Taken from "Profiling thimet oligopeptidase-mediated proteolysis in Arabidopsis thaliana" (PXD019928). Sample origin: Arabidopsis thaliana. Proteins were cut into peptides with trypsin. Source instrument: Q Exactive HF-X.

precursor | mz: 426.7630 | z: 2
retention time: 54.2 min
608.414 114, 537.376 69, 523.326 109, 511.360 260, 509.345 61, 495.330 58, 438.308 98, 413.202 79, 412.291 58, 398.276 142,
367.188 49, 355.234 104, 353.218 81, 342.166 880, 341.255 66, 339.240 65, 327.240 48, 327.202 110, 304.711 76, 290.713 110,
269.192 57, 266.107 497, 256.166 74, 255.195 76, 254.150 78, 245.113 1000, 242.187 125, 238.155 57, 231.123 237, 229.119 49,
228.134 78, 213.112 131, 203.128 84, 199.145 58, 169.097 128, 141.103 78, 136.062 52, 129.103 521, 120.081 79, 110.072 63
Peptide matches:
  IKVVAPPE - 95%
Chemical formula: C40H69N9O11 | Calculated mass: 851.5117 Da | Precursor mass error: -0.2 ppm | Intensity explained: 50% | Cleavages seen: 5 of 7 | Neutral mass: 851.511 Da | Specificity: one end was not made by the enzyme
Peak annotations:
608.414 114 b6, 537.376 69 unassigned, 523.326 109 unassigned, 511.360 260 b5, 509.345 61 unassigned, 495.330 58 unassigned, 438.308 98 unassigned, 413.202 79 y4, 412.291 58 unassigned, 398.276 142 int KVVA,
367.188 49 unassigned, 355.234 104 unassigned, 353.218 81 unassigned, 342.166 880 y3, 341.255 66 b3, 339.240 65 unassigned, 327.240 48 int KVV, 327.202 110 unassigned, 304.711 76 b6^2+, 290.713 110 unassigned,
269.192 57 unassigned, 266.107 497 unassigned, 256.166 74 unassigned, 255.195 76 unassigned, 254.150 78 unassigned, 245.113 1000 y2, 242.187 125 b2, 238.155 57 unassigned, 231.123 237 unassigned, 229.119 49 unassigned,
228.134 78 unassigned, 213.112 131 unassigned, 203.128 84 unassigned, 199.145 58 int VV, 169.097 128 int AP, 141.103 78 int AP-CO, 136.062 52 unassigned, 129.103 521 unassigned, 120.081 79 unassigned, 110.072 63 unassigned